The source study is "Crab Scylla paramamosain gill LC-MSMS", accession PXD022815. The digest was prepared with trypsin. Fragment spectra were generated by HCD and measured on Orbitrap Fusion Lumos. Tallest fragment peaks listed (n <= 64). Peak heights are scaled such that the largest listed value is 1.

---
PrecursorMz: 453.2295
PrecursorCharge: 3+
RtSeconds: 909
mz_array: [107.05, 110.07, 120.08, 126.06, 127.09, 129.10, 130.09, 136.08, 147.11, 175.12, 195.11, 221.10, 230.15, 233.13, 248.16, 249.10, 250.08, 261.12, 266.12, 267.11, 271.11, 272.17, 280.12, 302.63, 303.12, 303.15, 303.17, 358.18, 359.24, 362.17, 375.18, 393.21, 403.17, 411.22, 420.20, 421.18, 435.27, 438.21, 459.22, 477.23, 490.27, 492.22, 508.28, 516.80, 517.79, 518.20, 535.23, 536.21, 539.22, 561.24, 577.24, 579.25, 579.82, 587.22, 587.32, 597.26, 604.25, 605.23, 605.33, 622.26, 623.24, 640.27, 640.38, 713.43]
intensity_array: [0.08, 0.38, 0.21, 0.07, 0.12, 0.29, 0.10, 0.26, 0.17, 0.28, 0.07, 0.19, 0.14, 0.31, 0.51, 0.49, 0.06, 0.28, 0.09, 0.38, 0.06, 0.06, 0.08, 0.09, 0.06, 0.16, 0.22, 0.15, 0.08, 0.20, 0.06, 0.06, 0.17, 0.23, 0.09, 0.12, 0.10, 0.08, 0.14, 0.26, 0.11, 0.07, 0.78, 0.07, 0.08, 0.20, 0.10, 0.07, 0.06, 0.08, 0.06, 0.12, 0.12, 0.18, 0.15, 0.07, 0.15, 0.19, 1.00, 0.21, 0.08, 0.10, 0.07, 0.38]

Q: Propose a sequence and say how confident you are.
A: EHK(carb)DSLPPYTK - 90%

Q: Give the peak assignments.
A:
147.11: y1 +K
248.16: y2 +T
411.22: y3 +Y
508.28: y4 +P
605.33: y5 +P
303.17: y5^2+
267.11: b2 +EH
438.21: b3 +K(carb)
640.27: b5 +DS
129.10: y1-H2O
130.09: y1-NH3
230.15: y2-H2O
393.21: y3-H2O
490.27: y4-H2O
587.32: y5-H2O
249.10: b2-H2O
420.20: b3-H2O
421.18: b3-NH3
535.23: b4-H2O
536.21: b4-NH3
622.26: b5-H2O
623.24: b5-NH3
195.11: internal PP
233.13: internal PY-CO
261.12: internal PY
358.18: internal PPY
362.17: internal PYT
459.22: internal PPYT
110.07: Imm-H
136.08: Imm-Y

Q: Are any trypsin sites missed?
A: None.

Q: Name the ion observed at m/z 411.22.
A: m/z 411.22 is identified as y3, representing the last 3 residues (YTK), charge 1+.

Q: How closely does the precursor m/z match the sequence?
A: Compared with the calculated m/z (453.2297), the error amounts to -0.5 ppm.

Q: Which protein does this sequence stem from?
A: Tyrosinase copper-binding domain-containing protein (O3P69_015331, A0AAW0T4M2), residues 446 to 456; the same sequence is also encoded elsewhere (other genes: 2).